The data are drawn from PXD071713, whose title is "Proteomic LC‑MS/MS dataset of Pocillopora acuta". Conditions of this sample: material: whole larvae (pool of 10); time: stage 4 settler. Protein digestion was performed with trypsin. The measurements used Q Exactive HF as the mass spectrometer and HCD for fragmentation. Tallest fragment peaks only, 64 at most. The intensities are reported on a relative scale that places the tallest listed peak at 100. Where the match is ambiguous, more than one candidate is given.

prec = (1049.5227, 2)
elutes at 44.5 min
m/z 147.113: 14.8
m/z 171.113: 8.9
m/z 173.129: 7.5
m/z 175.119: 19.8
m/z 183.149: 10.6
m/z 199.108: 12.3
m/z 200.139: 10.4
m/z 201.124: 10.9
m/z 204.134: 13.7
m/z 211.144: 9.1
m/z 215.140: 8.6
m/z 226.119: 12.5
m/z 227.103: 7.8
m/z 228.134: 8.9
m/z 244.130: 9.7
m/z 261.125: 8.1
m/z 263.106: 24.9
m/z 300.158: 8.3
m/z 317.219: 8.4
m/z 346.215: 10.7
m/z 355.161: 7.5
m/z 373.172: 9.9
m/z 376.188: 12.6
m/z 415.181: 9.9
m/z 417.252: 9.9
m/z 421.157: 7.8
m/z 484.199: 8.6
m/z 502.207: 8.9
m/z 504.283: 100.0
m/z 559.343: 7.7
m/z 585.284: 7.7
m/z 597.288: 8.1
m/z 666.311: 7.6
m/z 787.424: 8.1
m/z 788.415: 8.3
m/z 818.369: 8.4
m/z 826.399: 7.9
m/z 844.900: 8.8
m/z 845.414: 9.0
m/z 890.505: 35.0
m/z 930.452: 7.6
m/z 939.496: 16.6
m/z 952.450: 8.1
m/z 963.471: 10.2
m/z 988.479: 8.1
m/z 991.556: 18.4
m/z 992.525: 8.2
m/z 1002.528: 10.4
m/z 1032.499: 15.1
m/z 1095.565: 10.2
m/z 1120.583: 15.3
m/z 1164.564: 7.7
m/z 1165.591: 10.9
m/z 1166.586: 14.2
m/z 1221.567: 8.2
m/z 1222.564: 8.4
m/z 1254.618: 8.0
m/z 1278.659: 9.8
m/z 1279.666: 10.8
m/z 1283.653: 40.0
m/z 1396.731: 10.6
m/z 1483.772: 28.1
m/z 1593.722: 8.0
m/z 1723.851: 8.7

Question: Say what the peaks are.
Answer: 147.113: y1, 559.343: y5, 890.505: y8, 991.556: y9, 1120.583: y10, 1283.653: y11, 1396.731: y12, 1483.772: y13, 171.113: b2, 300.158: b3, 415.181: b4, 502.207: b5, 484.199: b5-H2O, 597.288: b6-H2O

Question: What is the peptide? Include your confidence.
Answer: LGEDSISIYETPSFGLLEK, 0.90

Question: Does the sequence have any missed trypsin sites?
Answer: None.